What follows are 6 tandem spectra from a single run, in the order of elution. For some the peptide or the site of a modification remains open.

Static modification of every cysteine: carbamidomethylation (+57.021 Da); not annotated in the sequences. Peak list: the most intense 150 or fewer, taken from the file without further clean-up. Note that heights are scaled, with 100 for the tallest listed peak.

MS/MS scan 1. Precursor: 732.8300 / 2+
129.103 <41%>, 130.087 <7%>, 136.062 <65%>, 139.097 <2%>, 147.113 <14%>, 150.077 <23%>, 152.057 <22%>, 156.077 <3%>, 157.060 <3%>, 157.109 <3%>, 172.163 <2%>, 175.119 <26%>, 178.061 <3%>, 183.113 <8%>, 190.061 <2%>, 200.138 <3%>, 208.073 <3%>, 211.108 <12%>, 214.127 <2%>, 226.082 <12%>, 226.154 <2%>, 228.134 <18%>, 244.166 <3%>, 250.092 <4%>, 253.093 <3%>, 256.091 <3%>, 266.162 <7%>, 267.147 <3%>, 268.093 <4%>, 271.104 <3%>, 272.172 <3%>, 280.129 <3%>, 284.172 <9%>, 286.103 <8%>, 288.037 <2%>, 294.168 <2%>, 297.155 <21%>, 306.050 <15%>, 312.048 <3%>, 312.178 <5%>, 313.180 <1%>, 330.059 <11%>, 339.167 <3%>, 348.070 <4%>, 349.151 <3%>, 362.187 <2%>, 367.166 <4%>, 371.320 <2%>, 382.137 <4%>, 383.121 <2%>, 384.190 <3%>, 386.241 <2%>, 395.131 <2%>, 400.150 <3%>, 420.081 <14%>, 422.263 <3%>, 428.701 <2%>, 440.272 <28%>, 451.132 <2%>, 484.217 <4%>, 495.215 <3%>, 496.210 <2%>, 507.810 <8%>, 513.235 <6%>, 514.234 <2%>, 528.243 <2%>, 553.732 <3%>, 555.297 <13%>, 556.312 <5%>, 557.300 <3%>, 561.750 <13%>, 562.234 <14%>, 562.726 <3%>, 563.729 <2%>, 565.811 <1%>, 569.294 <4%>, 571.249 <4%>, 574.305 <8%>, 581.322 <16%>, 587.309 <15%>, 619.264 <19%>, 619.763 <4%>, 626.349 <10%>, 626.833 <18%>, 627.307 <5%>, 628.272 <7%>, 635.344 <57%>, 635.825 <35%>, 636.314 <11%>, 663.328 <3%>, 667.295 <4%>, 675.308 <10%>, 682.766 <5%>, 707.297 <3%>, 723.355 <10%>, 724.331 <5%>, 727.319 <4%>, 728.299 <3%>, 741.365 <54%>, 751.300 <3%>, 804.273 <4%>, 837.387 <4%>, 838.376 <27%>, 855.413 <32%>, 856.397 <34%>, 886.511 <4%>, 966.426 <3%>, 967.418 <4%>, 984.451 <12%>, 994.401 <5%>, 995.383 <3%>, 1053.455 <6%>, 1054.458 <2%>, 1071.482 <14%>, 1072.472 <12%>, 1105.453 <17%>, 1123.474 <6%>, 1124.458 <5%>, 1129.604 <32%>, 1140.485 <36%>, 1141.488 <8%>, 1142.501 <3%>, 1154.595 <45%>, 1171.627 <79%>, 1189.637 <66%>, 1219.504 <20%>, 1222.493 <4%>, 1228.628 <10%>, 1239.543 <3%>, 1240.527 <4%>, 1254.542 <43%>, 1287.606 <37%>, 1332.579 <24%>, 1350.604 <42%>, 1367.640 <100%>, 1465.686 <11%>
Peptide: no confident match

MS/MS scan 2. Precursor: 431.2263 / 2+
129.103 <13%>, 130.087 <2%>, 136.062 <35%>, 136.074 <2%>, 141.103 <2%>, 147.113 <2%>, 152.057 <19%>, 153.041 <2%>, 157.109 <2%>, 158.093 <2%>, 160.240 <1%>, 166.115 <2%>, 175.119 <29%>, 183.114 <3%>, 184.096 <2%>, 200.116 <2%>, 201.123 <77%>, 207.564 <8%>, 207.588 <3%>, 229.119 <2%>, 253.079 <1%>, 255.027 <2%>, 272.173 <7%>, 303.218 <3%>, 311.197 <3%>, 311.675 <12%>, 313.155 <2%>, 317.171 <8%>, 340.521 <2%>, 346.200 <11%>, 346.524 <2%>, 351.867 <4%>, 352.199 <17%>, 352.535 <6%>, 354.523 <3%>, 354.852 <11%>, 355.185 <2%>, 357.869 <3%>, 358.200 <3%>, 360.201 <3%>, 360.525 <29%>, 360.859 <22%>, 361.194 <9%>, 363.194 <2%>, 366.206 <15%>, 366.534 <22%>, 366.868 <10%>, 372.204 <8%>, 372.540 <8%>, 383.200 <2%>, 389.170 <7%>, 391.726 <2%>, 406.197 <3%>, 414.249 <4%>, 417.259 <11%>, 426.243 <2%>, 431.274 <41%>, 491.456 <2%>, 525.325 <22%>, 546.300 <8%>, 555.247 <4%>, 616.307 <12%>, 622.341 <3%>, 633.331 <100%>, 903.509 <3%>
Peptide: DISENKR 0.70
Assignments: 157.109 is y1-H2O; 158.093 is y1-NH3; 175.119 is y1; 201.123 is a2; 229.119 is b2; 303.218 is y2; 317.171 is y5^2+; 417.259 is y3; 546.300 is y4; 616.307 is y5-NH3; 633.331 is y5

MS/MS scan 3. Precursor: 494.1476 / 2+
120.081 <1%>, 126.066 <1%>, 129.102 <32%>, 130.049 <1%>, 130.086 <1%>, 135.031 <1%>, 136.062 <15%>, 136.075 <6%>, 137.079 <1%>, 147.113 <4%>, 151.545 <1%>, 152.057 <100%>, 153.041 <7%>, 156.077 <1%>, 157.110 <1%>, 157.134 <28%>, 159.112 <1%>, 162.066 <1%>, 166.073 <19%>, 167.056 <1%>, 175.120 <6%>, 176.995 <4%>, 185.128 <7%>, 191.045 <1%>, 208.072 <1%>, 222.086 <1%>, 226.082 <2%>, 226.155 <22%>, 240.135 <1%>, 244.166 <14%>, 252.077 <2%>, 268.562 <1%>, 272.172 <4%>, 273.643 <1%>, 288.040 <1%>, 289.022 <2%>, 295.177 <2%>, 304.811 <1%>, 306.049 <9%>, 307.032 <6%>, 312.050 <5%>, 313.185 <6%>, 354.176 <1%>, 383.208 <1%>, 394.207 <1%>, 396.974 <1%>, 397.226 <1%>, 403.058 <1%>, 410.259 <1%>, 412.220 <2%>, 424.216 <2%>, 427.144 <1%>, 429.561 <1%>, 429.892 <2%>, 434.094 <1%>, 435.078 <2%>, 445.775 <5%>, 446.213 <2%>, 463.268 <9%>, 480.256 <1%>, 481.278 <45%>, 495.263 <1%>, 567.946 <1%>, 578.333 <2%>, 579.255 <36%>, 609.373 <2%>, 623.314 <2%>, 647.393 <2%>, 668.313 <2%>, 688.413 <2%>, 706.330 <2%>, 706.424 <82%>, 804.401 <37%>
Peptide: no confident match

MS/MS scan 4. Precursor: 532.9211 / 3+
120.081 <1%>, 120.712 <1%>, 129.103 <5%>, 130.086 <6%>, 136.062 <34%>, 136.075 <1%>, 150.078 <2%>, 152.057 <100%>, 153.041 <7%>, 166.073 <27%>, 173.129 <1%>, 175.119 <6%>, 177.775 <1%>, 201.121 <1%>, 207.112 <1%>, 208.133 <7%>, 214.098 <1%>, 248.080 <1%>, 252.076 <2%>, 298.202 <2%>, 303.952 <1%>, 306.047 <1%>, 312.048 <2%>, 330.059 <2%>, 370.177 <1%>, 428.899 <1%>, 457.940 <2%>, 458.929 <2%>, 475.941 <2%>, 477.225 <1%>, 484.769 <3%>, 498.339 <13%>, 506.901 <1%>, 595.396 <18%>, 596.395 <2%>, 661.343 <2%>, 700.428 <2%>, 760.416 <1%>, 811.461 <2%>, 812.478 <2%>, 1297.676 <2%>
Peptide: TTS[+79.9663]QCKSEPPLLR 0.30; else TT[+79.9663]SQCKSEPPLLR 0.20; else T[+79.9663]TSQCKSEPPLLR 0.15; else TTSQCKS[+79.9663]EPPLLR 0.05
Assignments for the leading candidate: 175.119 is y1; 298.202 is y5^2+; 498.339 is y4; 595.396 is y5; 596.395 is y5 iso1; 811.461 is y7

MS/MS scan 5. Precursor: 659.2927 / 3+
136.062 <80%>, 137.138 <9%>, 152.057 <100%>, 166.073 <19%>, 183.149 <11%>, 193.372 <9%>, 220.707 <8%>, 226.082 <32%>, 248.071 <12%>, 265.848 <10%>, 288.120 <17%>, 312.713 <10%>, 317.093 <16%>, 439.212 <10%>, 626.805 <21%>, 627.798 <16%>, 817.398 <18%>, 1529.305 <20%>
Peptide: SCS[+79.9663]VPLPSNHGEVDELR 0.85; else S[+79.9663]CSVPLPSNHGEVDELR 0.05
Calculated monoisotopic mass: 1974.8507 Da; Protein: Patatin-like phospholipase domain-containing protein 7 (Pnpla7, A2AJ88); Residues: 377-393; Organism: Mus musculus; Residues the ladder does not order: S1-C2, S3-L6, P7-H10, G11-R17
Assignments for the leading candidate: 248.071 is b2; 317.093 is b3-H3PO4; 626.805 is y11^2+; 817.398 is y7

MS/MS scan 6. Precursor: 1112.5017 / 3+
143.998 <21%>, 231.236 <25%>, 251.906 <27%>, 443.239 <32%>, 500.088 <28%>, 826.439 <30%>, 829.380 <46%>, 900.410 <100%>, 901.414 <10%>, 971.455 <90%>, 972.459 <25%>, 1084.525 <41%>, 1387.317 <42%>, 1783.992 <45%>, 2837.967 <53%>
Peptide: DSLGDFIEHYAQLGPSS[+79.9663]PEQLAAGAEEGGGPR 0.25; else DS[+79.9663]LGDFIEHYAQLGPSSPEQLAAGAEEGGGPR 0.15; else DSLGDFIEHY[+79.9663]AQLGPSSPEQLAAGAEEGGGPR 0.10; else DSLGDFIEHYAQLGPS[+79.9663]SPEQLAAGAEEGGGPR 0.10
Assignments for the leading candidate: 443.239 is y5; 829.380 is y9; 900.410 is y10; 901.414 is y10 iso1; 971.455 is y11; 972.459 is y11 iso1; 1084.525 is y12

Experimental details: This sample is of Mus musculus origin. The study asks which substrates the alternative p38 kinases p38γ and p38δ phosphorylate in LPS-stimulated macrophages, using mice expressing kinase-inactive p38γ and lacking p38δ (KIKO), double knockout mice and wild type. Peritoneal macrophages, unstimulated or LPS-stimulated, were compared by phosphoproteomics in triplicate. Peritoneal macrophage lysate (0.5 mg) reduced with TCEP, alkylated with chloroacetamide, trypsin digested; TiO2 phosphopeptide enrichment, HLB desalting; nano reversed-phase LC 240-min gradient, Q Exactive, top-12 data-dependent HCD; PEAKS search. Protease for the digest: trypsin. Instrument of acquisition: Q Exactive HF.